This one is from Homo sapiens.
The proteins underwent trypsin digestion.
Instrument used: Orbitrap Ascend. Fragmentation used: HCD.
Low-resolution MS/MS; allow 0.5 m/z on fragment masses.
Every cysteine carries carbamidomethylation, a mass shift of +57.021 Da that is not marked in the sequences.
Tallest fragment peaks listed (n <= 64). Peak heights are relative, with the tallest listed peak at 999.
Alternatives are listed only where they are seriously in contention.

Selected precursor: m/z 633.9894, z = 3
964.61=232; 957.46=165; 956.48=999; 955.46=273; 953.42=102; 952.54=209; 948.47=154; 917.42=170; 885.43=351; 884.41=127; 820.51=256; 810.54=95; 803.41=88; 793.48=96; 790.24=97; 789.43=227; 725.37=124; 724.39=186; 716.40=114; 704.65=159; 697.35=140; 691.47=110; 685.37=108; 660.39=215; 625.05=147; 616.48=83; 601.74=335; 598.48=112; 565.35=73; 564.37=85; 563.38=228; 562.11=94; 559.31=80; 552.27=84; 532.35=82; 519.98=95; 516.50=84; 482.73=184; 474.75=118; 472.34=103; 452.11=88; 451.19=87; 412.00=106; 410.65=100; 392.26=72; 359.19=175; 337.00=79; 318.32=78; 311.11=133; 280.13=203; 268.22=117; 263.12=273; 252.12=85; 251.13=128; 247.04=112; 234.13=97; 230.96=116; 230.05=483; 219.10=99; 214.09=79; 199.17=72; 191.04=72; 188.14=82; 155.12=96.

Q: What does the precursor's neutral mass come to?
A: 1898.946 Da, which is the difference m/z − 1.00728 multiplied by 3.

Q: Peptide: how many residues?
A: Length: 16 residues.

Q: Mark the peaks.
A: 155.12 -> y1 +K[+8.0142]; 359.19 -> y3 +GF; 472.34 -> y4 +I; 660.39 -> y6 +ST; 789.43 -> y7 +E; 952.54 -> y8 +Y; 280.13 -> b2 +IR[+10.0083]; 563.38 -> b5 +PGE; 691.47 -> b6 +Q; 820.51 -> b7 +E; 948.47 -> b8 +Q; 474.75 -> b8^2; 803.41 -> b7-NH3; 885.43 -> y15-H2O^2 or y15-NH3^2; 564.37 -> b5 iso1; 790.24 -> y7 iso1; 953.42 -> y8 iso1

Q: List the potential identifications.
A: IR[+10.0083]PGEQEQYESTIGFK[+8.0142]
Confidence in the match: 0.99

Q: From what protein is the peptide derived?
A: Protein 4.1 (EPB41, P11171), residues 451 to 466.